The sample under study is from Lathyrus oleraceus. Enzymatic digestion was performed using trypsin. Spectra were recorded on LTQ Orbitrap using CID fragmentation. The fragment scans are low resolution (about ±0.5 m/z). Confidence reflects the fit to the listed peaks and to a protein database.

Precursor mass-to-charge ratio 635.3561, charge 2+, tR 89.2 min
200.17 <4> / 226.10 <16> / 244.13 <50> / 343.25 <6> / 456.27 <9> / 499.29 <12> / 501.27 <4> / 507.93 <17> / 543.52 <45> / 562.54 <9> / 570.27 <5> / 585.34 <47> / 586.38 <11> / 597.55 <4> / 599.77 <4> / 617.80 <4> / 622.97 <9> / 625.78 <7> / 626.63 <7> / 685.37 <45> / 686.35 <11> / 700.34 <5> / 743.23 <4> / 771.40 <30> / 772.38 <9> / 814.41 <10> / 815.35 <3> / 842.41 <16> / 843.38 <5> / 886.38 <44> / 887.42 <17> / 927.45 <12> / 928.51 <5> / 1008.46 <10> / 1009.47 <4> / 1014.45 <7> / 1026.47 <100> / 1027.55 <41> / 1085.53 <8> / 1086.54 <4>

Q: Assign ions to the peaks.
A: 1026.47 b10; 244.13 y2; 585.34 y5; 685.37 b7; 543.52 y10++; 886.38 y8; 1027.55 b10 M+1; 771.40 y7; 507.93 y9++; 887.42 y8 M+1; 226.10 y2-H2O; 499.29 b5; 927.45 b9; 586.38 y5 M+1; 686.35 b7 M+1; 814.41 b8; 1008.46 b10-H2O; 456.27 y4; 772.38 y7 M+1; 562.54 b11++; 1085.53 y10; 1014.45 y9; 343.25 y3; 700.34 y6; 570.27 b6; 928.51 b9 M+1; 599.77 y11++; 1086.54 y10 M+1; 815.35 b8 M+1

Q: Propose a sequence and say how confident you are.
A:
#1 ALAKDADEIVPK | 99%

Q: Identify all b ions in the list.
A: b5, b6, b7, b8, b9, b10 and b11.

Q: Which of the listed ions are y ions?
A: y2, y3, y4, y5, y6, y7, y8, y9, y10 and y11.

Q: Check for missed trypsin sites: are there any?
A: No cut occurred after K4, so the count is 1.